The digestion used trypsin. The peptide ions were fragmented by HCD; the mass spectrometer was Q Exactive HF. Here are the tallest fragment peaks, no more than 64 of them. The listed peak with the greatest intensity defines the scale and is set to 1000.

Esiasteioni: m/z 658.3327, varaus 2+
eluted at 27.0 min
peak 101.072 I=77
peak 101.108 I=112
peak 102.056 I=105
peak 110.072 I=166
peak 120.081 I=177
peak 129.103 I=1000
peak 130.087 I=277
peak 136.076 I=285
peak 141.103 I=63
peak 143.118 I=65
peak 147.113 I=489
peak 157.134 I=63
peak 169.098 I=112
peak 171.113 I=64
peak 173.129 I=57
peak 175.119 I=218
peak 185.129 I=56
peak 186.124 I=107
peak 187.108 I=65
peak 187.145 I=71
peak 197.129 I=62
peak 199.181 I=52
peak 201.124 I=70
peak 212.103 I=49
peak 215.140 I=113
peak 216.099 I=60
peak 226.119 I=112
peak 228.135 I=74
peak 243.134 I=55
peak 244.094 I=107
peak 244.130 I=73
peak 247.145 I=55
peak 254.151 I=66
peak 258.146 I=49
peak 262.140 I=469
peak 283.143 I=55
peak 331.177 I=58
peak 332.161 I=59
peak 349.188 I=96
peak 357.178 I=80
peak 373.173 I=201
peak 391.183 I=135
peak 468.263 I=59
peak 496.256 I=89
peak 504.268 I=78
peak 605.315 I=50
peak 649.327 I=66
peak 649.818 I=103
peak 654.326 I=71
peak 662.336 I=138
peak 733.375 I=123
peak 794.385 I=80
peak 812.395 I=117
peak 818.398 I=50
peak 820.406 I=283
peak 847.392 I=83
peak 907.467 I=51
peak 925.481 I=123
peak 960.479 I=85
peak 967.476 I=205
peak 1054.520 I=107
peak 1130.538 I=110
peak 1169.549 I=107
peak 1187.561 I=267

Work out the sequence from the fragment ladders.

A neutral mass of 1314.651 Da follows from the precursor at m/z 658.3327 with charge 2+.

Reading from the C-terminal end, the y series starts at water plus a proton (19.018):
y1 147.113: +128.095 = K
y2 262.140: +115.027 = D
y3 391.183: +129.043 = E
y4 504.268: +113.085 = L/I
y5 605.315: +101.047 = T
y6 662.336: +57.021 = G
y7 733.375: +71.039 = A
y8 820.406: +87.031 = S
y9 967.476: +147.070 = F
y10 1130.538: +163.062 = Y
y11 1187.561: +57.023 = G
Last y ion to whole peptide (MH+): 128.10 = K

b series | from N-terminus | start H+ (1.007):
b2 186.124: +185.117 = a gap that could be G + K
b3 349.188: +163.064 = Y
b4 496.256: +147.068 = F
b6 654.326: +158.070 = a gap that could be A + S, or G + T
b8 812.395: +158.069 = a gap that could be A + S, or G + T
b9 925.481: +113.086 = L/I
b10 1054.520: +129.039 = E
b11 1169.549: +115.029 = D
Last b ion to whole peptide (MH+, less water): 128.10 = K

The matching peptide is KGYFSAGTIEDK; 1314.646 Da is its calculated mass. Telling L from I takes more than these masses.

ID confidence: near certain
Interpreted peaks:
y1	147.113
y2	262.140
y3	391.183
y4	504.268
y5	605.315
y6	662.336
y7	733.375
y8	820.406
y9	967.476
y10	1130.538
y11	1187.561
b2	186.124
b3	349.188
b4	496.256
b6	654.326
b8	812.395
b9	925.481
b10	1054.520
b11	1169.549
y1-H2O	129.103
y1-NH3	130.087
y2-H2O	244.130
y3-H2O	373.173
b2-NH3	169.098
b3-H2O	331.177
b3-NH3	332.161
b8-H2O	794.385
b9-H2O	907.467
a1	101.108
a4	468.263
parent-H2O^2+	649.327
parent-NH3^2+	649.818
TI-CO internal	187.145
TI-H2O internal	197.129
TI internal	215.140
SAG internal	216.099
IE internal	243.134
imm E	102.056
imm F	120.081
imm Y	136.076